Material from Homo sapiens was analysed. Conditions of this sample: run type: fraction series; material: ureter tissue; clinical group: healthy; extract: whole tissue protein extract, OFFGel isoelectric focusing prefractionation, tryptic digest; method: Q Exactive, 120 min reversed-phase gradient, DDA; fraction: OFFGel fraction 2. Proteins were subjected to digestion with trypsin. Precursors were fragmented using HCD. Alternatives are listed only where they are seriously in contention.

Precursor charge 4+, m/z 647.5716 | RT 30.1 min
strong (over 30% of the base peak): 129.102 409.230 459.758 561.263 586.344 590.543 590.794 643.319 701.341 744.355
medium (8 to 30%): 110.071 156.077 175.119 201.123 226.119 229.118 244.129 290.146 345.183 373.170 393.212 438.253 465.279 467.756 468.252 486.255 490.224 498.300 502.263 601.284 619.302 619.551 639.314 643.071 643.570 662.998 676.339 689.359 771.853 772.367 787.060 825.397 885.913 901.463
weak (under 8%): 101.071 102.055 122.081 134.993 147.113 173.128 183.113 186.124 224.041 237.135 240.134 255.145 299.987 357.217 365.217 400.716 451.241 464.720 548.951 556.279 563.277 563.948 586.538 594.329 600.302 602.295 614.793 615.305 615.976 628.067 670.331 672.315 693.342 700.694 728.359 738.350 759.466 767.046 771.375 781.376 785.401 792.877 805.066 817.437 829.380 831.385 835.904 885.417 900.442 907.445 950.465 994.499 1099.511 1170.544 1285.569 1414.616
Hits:
#1 LDKEN(+0.98)ALDRAEQAEADKKAAEDR (confidence 95%)
Modifications: deamidation on N5
Monoisotopic mass: 2586.2522 Da
Error: +2.0 ppm
Protein: Tropomyosin alpha-1 chain (TPM1, P09493)
Measured neutral mass: 2586.257 Da
Residues whose order the peaks leave open: R9-Q12, A15-D16, A20-E21
Peak identities:
101.071	imm. Q
102.055	imm. E
175.119	y1
201.123	a2
229.118	b2
244.129	internal DK
290.146	y2
345.183	y6^2+
357.217	b3
373.170	internal DKE
393.212	b7^2+
400.716	y7-17^2+
409.230	y7^2+
468.252	b4-18
486.255	b4
490.224	y4
502.263	y9^2+
561.263	y5
563.277	y15^3+
590.543	y21^4+
590.794	y21^4+ isotope
601.284	b5
602.295	y11^2+
619.302	y22^4+
619.551	y22^4+ isotope
639.314	y17^3+
643.071	p-18^4+
643.319	p-17^4+
643.570	p-17^4+ isotope
662.998	y18^3+
672.315	b6
676.339	b18^3+
689.359	y6
701.341	y19^3+
728.359	b13^2+
744.355	y20^3+
785.401	b7
787.060	y21^3+
792.877	b14^2+
805.066	b22^3+
825.397	y22^3+
835.904	y15-17^2+
885.913	b16^2+
900.442	b8